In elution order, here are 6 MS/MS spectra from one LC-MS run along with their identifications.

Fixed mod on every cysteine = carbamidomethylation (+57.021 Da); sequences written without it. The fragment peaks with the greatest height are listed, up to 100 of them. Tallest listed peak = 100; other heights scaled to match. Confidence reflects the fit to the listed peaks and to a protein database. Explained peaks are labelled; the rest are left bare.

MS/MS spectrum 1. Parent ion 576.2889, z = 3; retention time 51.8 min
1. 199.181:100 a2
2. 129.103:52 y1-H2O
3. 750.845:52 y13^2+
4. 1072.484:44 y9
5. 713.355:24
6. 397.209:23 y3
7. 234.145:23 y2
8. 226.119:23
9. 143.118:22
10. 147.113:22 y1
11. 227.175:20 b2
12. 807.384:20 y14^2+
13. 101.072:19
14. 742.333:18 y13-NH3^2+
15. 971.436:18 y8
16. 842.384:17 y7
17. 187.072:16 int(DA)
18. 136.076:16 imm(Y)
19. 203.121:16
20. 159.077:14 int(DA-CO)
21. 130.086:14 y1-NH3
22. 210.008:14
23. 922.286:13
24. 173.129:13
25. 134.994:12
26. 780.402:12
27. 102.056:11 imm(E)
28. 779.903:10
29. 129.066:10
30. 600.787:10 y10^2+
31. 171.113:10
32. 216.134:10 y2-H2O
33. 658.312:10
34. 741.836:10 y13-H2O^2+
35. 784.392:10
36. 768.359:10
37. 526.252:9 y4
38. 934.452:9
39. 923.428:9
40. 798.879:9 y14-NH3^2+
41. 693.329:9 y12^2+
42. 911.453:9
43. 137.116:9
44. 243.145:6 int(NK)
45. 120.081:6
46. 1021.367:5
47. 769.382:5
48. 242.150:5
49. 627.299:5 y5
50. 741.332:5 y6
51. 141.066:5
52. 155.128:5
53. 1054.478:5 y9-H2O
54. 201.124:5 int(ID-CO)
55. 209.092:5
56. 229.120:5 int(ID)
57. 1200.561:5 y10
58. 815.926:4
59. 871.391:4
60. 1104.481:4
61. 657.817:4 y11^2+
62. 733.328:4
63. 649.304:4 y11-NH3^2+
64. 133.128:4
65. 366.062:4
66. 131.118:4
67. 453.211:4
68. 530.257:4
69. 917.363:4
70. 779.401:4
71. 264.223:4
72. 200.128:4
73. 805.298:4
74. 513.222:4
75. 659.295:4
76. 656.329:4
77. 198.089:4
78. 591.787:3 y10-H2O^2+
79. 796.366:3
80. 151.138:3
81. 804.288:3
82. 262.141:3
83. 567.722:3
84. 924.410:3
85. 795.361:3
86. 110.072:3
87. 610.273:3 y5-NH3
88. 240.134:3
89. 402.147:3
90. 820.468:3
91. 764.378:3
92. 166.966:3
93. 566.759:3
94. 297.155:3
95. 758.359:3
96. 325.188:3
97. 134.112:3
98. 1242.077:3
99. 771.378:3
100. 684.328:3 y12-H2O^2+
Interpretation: IIDANKTETNTEYSK (confidence 99%)
Theoretical neutral mass: 1725.8421 Da
Precursor error: +1.6 ppm
From protein: Telomere-associated protein RIF1 (RIF1, Q5UIP0)

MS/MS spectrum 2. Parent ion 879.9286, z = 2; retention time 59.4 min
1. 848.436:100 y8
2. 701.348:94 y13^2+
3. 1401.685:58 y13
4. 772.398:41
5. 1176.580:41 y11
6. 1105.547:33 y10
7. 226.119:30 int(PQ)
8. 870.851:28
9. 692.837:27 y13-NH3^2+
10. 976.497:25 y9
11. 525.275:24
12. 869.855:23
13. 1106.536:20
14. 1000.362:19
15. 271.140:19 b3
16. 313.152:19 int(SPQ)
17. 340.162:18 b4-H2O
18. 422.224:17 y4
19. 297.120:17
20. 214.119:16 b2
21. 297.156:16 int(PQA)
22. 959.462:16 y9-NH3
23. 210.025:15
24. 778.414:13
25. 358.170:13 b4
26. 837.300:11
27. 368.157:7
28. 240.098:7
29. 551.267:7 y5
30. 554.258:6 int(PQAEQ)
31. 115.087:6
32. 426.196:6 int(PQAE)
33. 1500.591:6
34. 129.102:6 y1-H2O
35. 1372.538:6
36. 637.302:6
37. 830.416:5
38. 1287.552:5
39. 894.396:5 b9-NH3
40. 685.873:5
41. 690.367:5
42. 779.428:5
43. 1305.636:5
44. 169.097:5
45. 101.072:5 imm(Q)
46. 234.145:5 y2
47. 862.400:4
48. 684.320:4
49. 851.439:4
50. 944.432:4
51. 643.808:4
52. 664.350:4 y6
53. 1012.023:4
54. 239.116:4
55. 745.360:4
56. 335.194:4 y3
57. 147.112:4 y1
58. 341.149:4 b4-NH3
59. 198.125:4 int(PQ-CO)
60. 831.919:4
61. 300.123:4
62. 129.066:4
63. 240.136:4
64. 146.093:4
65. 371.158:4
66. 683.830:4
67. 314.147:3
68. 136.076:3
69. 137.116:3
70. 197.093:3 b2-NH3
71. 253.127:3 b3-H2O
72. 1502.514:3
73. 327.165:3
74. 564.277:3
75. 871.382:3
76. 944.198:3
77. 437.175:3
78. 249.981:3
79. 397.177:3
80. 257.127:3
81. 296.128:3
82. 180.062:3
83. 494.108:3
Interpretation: VNGSPQAEQPSLESTSK (confidence 99%)
Theoretical neutral mass: 1757.8432 Da
Precursor error: -0.3 ppm
From protein: Zinc finger C3HC-type protein 1 (ZC3HC1, Q86WB0)

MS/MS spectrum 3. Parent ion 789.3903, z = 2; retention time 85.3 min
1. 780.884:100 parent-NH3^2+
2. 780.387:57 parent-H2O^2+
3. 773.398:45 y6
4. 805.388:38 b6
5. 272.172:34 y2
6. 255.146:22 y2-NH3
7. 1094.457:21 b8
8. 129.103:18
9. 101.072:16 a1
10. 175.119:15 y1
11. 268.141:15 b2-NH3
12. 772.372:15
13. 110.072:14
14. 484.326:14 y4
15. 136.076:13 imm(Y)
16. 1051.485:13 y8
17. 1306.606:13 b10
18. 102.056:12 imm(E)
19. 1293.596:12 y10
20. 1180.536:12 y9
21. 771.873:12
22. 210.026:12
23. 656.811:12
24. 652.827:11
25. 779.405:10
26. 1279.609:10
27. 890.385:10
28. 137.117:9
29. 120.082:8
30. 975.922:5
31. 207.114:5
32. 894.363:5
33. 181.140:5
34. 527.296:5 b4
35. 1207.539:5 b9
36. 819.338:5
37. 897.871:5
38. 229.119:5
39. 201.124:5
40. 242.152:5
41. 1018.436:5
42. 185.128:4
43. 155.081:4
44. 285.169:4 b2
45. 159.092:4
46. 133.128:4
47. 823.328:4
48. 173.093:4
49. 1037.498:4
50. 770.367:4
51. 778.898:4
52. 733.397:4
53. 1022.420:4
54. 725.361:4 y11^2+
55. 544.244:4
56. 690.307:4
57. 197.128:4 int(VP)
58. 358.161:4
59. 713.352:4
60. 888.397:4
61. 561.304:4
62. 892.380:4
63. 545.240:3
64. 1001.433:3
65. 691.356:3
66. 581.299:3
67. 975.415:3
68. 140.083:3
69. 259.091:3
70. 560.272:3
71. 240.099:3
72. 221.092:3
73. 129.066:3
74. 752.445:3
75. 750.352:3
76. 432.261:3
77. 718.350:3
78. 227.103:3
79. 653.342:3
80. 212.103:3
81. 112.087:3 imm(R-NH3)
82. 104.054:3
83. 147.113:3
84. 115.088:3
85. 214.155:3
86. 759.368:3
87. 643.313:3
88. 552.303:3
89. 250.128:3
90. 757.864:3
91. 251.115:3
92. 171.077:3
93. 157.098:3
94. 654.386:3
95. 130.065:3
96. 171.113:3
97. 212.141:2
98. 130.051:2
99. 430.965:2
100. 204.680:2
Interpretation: QRIEYDCELVPR (confidence 99%)
Theoretical neutral mass: 1576.7668 Da
Precursor error: -0.5 ppm
From protein: Protein RCC2 (RCC2, Q9P258)

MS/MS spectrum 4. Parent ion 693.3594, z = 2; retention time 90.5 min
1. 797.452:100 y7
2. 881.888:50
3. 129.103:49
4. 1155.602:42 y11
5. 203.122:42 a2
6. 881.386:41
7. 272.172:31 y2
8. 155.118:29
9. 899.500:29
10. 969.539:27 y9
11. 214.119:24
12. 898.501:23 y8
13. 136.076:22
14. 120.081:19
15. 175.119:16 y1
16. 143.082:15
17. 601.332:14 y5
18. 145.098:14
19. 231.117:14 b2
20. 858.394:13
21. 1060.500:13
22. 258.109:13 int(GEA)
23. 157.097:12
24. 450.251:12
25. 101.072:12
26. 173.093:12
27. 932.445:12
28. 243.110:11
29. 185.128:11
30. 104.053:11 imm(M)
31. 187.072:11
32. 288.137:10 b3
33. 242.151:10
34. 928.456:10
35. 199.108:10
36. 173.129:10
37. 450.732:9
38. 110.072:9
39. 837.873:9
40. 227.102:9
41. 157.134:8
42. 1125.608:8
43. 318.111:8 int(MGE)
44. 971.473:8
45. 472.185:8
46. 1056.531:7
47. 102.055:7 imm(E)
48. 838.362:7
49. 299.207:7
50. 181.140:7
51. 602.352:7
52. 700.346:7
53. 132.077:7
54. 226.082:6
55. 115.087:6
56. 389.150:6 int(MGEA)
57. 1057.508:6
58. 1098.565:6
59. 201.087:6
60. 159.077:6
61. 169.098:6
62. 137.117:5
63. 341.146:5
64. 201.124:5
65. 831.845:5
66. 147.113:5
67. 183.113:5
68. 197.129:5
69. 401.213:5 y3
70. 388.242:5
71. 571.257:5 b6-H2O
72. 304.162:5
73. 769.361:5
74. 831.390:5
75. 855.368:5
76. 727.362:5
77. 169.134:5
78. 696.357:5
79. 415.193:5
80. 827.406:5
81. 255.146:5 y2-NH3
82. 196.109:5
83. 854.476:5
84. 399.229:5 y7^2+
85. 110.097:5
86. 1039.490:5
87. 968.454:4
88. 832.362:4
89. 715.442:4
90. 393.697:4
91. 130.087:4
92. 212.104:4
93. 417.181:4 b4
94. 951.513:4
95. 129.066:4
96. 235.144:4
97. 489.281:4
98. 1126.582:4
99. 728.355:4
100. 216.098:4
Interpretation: VMGEATPVSIEPR (confidence 99%)
Theoretical neutral mass: 1384.7021 Da
Precursor error: +1.6 ppm
From protein: Mitotic deacetylase-associated SANT domain protein (MIDEAS, Q6PJG2)

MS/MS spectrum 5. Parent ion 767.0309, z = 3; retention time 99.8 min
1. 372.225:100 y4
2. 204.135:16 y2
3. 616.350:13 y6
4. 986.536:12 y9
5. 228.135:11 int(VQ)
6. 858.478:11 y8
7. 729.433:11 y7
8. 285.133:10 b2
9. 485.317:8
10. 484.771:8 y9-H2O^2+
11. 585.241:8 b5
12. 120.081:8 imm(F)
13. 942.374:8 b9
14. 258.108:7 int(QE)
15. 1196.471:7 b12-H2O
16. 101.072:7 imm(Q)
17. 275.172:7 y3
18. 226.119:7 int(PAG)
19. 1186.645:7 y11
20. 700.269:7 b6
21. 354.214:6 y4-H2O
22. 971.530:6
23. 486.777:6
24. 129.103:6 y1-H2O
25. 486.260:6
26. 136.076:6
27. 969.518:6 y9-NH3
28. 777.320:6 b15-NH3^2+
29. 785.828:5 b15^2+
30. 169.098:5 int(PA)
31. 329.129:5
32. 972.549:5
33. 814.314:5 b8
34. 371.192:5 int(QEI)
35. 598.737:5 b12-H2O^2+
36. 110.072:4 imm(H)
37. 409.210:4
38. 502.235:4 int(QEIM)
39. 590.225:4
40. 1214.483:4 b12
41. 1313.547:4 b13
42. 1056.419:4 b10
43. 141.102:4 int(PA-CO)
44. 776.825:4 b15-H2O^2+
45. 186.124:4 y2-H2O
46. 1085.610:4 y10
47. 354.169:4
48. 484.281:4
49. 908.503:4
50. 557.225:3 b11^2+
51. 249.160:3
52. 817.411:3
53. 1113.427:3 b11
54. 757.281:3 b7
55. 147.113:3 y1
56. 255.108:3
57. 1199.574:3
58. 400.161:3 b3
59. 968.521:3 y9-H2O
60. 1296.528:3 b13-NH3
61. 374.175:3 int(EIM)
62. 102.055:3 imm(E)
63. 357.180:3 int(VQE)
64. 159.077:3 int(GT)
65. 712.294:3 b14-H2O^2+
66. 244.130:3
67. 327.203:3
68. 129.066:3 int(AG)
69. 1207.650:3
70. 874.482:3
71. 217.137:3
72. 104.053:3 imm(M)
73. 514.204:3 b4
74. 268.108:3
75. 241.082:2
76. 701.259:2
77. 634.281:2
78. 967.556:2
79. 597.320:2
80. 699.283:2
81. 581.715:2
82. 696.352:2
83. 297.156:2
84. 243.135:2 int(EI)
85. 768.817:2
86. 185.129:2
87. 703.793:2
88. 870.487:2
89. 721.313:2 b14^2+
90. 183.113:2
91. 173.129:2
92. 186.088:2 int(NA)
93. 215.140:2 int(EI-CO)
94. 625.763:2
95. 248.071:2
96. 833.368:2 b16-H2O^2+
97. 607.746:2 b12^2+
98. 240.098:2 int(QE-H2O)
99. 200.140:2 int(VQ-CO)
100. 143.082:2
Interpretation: FHDNAN[Deamidated]GGQNGTVQEIMIPAGK (confidence 99%)
Theoretical neutral mass: 2298.0699 Da
Precursor error: +0.4 ppm
From protein: Far upstream element-binding protein 2 (KHSRP, Q92945)

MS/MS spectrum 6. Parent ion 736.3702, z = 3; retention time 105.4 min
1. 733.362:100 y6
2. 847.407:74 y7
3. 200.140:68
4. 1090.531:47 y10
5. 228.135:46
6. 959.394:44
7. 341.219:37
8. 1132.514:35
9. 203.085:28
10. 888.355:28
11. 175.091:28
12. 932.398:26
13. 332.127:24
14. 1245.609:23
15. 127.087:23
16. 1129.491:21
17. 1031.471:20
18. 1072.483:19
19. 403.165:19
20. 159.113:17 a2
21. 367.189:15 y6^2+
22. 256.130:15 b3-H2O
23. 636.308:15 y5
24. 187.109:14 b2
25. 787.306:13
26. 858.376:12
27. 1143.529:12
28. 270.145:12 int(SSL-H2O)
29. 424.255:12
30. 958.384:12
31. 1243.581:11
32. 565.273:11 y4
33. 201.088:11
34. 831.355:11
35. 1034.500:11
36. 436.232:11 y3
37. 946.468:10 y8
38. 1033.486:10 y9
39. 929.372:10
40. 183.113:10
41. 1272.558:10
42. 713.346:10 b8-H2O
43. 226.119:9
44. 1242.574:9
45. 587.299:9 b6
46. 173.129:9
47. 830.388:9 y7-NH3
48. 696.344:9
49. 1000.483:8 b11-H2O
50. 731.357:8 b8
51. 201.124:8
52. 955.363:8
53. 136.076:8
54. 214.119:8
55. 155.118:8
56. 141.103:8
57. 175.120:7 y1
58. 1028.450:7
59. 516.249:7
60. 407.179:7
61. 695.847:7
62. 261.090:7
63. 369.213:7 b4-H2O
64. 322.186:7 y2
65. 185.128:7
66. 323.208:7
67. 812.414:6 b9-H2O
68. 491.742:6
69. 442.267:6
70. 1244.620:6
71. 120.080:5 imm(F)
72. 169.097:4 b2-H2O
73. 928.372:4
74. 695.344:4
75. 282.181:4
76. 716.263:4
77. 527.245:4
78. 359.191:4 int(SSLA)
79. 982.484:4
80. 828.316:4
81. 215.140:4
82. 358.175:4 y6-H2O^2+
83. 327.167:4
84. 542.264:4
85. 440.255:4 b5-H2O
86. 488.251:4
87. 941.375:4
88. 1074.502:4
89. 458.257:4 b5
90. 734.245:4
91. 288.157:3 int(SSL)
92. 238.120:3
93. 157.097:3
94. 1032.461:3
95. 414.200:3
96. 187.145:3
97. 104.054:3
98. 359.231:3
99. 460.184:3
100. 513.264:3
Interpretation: VSSLAEGSVTSVGSVNPAENFR (confidence 99%)
Theoretical neutral mass: 2206.0866 Da
Precursor error: +1.0 ppm
From protein: X-ray repair cross-complementing protein 5 (XRCC5, P13010)

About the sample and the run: The sample was prepared from Homo sapiens. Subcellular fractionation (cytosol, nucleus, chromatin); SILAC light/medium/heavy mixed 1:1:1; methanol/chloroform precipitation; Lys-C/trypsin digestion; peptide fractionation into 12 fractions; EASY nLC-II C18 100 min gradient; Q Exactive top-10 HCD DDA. Sample details: material: cultured cells; method: SILAC triplex (light, medium, heavy), Q Exactive HCD DDA; mixed cell types: embryonic stem cells, embryonic stem cell-derived MSC, bone marrow-derived MSC; extract: nuclear protein fraction; fraction: 2. Fragmentation | HCD.